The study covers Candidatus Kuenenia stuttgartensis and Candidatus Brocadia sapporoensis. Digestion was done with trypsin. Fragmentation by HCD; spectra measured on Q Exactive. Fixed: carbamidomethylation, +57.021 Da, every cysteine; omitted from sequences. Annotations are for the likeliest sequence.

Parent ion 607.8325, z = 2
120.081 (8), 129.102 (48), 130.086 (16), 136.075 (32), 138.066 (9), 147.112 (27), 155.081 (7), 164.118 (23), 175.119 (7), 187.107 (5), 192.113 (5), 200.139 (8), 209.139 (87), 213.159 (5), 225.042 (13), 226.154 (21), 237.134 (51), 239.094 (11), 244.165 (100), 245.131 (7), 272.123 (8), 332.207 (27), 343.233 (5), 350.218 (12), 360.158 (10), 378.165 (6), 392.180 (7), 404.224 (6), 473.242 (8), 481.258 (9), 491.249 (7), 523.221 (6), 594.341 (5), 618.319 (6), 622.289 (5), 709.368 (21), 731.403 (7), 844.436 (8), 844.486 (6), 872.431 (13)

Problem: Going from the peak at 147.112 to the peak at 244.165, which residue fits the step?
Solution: The gap is 97.053, which matches proline (P), residue mass 97.053.

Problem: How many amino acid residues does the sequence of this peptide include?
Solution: Number of residues: 10.

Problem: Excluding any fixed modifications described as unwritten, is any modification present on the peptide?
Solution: Negative.

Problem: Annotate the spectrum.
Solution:
  147.112 y_1
  244.165 y_2
  343.233 y_3
  237.134 b_2
  350.218 b_3
  481.258 b_4
  594.341 b_5
  709.368 b_6
  872.431 b_7
  129.102 y_1-H2O
  130.086 y_1-NH3
  226.154 y_2-H2O
  332.207 b_3-H2O
  209.139 a_2
  844.436 a_7
  213.159 int(VL)
  245.131 int(LM)
  360.158 int(MLD)
  378.165 int(DYV)
  392.180 int(LDY)
  473.242 int(LMLD)
  491.249 int(LDYV)
  523.221 int(MLDY)
  136.075 imm(Y)

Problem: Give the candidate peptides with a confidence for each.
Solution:
1. HVLMLDYVPK - 0.99

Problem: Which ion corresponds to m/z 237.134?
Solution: At m/z 237.134 the ion is b_2, which denotes the first 2 residues (HV), charge 1+.

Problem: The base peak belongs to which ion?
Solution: What appears at m/z 244.165 is y_2, namely the last 2 residues (PK), charge 1+.

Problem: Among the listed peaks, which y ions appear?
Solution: y1, y2 and y3.

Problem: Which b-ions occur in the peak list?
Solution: b2, b3, b4, b5, b6 and b7.